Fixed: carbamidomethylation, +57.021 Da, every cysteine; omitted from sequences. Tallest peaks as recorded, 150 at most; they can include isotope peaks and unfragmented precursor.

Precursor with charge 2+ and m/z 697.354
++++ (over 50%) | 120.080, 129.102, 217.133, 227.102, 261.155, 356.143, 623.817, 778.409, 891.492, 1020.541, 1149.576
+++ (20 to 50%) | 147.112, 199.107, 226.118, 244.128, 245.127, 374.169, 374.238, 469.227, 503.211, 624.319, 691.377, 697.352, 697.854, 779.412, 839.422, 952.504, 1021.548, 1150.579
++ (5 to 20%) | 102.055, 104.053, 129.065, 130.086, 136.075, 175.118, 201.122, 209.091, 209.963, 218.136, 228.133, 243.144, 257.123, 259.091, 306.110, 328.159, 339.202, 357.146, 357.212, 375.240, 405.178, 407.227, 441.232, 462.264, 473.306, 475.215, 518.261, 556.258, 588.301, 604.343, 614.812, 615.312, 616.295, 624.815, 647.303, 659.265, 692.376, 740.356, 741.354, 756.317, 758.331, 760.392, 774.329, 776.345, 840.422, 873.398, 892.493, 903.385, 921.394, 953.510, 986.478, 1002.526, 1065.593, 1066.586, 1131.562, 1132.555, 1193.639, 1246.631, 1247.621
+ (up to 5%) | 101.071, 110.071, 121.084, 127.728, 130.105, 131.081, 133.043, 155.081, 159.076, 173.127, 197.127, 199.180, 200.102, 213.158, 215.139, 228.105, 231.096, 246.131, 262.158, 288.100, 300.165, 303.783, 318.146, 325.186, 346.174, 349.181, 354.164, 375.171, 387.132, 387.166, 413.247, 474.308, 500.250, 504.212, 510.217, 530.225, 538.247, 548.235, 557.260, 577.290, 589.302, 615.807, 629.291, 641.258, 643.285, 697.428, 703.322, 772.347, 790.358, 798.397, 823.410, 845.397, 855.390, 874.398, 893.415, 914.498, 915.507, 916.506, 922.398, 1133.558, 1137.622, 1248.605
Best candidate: FPEEISSMVLNK, very strong
Chemical formula: C62H100N14O20S
Cleavages seen: 11 of 11
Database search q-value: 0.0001
Protein: Heat shock cognate 70 kDa protein-like (LOC116288652, A0A6P8H4Q9)
Identified fragments: 102.06 imm. E | 104.05 imm. M | 120.08 imm. F | 121.08 imm. F isotope | 129.10 y1-H2O | 130.09 y1-NH3 | 130.11 y1-H2O isotope | 147.11 y1 | 173.13 int(IS-CO) | 199.11 int(PE-CO) | 201.12 int(IS) | 209.09 int(PE-H2O) | 213.16 int(VL) | 217.13 a2 | 218.14 a2 isotope | 227.10 int(PE) | 228.11 int(PE) isotope | 228.13 int(LN) | 231.10 int(EE-CO) | 243.14 y2-H2O | 244.13 y2-NH3 | 245.13 b2 | 246.13 b2 isotope | 259.09 int(EE) | 261.16 y2 | 262.16 y2 isotope | 288.10 int(SSM-H2O) | 306.11 int(SSM) | 318.15 int(SMV) | 346.17 a3 | 356.14 int(PEE) | 357.15 int(PEE) isotope | 357.21 y3-NH3 | 374.17 b3 | 374.24 y3 | 375.17 b3 isotope | 375.24 y3 isotope | 405.18 int(SSMV) | 469.23 int(PEEI) | 473.31 y4 | 474.31 y4 isotope | 475.22 a4 | 503.21 b4 | 504.21 b4 isotope | 556.26 int(PEEIS) | 557.26 int(PEEIS) isotope | 588.30 a5 | 589.30 a5 isotope | 604.34 y5 | 614.81 y11-H2O^2+ | 615.31 y11-H2O^2+ isotope | 616.30 b5 | 623.82 y11^2+ | 624.32 y11^2+ isotope | 624.82 y11^2+ 2nd isotope | 691.38 y6 | 692.38 y6 isotope | 697.35 precursor^2+ | 697.85 precursor^2+ isotope | 703.32 b6 | 760.39 y7-H2O | 772.35 b7-H2O | 778.41 y7 | 779.41 y7 isotope | 790.36 b7 | 891.49 y8 | 892.49 y8 isotope | 903.39 b8-H2O | 921.39 b8 | 922.40 b8 isotope | 1002.53 y9-H2O | 1020.54 y9 | 1021.55 y9 isotope | 1131.56 y10-H2O | 1149.58 y10 | 1150.58 y10 isotope | 1246.63 y11

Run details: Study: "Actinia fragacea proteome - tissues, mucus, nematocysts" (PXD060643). Species of origin: Actinia fragacea. Enzymatic digestion was performed using trypsin. Fragmentation was carried out by HCD, with Q Exactive HF as the instrument.